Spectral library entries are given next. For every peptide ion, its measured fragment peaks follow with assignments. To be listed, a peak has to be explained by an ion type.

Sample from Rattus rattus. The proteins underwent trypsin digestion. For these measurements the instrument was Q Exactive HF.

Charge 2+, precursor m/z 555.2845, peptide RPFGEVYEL
84.045: I = 20 E-H2O immonium; 86.097: I = 49 L/I immonium; 102.055: I = 32 E immonium; 120.081: I = 3 F immonium
132.102: I = 43 y1; 136.076: I = 100 Y immonium; 187.071: I = 2 internal GE; 237.134: I = 3 b2-NH3
243.134: I = 31 y2-H2O; 254.161: I = 4 b2; 265.118: I = 7 internal YE-CO; 293.113: I = 6 internal YE
559.297: I = 5 a5; 570.268: I = 4 b5-NH3; 587.293: I = 45 b5; 658.367: I = 22 a6
686.360: I = 30 b6; 821.427: I = 33 a7; 849.428: I = 15 b7; 950.472: I = 16 a8
978.456: I = 7 b8
Certainty: firm

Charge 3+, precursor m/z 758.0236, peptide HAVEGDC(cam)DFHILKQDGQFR
158.092: I = 5 y1-NH3; 171.112: I = 5 internal AV; 175.119: I = 16 y1; 181.108: I = 59 a2
186.087: I = 4 internal GQ; 209.103: I = 100 b2; 223.155: I = 11 internal HI-CO; 251.150: I = 8 internal HI
257.139: I = 5 internal FH-CO; 276.065: I = 6 internal DC(cam); 285.134: I = 16 internal FH; 290.161: I = 38 b3-H2O
301.115: I = 5 internal QDG; 305.161: I = 6 y2-NH3; 308.171: I = 17 b3; 322.187: I = 5 y2
398.220: I = 9 internal FHI; 437.216: I = 9 b4; 448.115: I = 4 internal GDC(cam)D; 507.268: I = 83 y4
560.197: I = 4 internal C(cam)DFH; 584.727: I = 19 b10 2+; 609.261: I = 8 b6; 621.341: I = 11 y10 2+
622.295: I = 15 y5; 694.874: I = 11 y11 2+; 733.333: I = 7 y6-NH3; 750.354: I = 36 y6
832.408: I = 7 y13 2+; 861.428: I = 5 y7-NH3; 866.314: I = 5 b8-H2O; 878.448: I = 51 y7
884.322: I = 23 b8; 918.429: I = 11 y15 2+; 982.952: I = 7 y16 2+; 991.532: I = 82 y8
1003.395: I = 12 a9; 1031.390: I = 38 b9; 1068.006: I = 8 y18 2+; 1087.592: I = 4 y9-NH3
1104.616: I = 49 y9; 1241.674: I = 16 y10; 1388.735: I = 7 y11
Certainty: firm

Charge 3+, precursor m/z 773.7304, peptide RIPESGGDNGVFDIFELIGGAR
175.119: I = 33 y1; 270.192: I = 52 b2; 277.117: I = 30 internal FE; 343.169: I = 29 y4-NH3
360.197: I = 56 y4; 473.284: I = 52 y5; 586.369: I = 64 y6; 715.411: I = 36 y7
812.391: I = 54 b8; 862.474: I = 88 y8; 975.567: I = 36 y9; 983.453: I = 100 b10
1237.659: I = 49 y11; 1344.639: I = 61 b13
Certainty: firm

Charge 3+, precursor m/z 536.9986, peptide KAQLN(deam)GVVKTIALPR
157.097: I = 8 internal GV; 158.092: I = 10 y1-NH3; 175.119: I = 34 y1; 182.129: I = 6 b2-H2O
183.112: I = 7 b2-NH3; 187.144: I = 12 internal TI-CO; 197.128: I = 16 internal TI-H2O; 200.102: I = 19 internal AQ
200.139: I = 10 b2; 212.139: I = 15 b4-H2O 2+; 215.139: I = 10 internal TI; 228.171: I = 13 internal VK
255.145: I = 25 y2-NH3; 268.166: I = 8 internal TIA-H2O; 272.124: I = 10 internal N(deam)GV; 272.171: I = 15 y2
286.174: I = 8 internal TIA; 385.256: I = 16 y3; 441.282: I = 8 b4; 456.294: I = 60 y4
520.810: I = 7 b10 2+; 569.376: I = 50 y5; 584.854: I = 9 y11 2+; 641.396: I = 8 y12 2+
670.424: I = 100 y6; 712.401: I = 18 b7; 798.522: I = 34 y7; 811.466: I = 10 b8
897.587: I = 16 y8; 1168.710: I = 17 y11; 1281.795: I = 8 y12
Certainty: good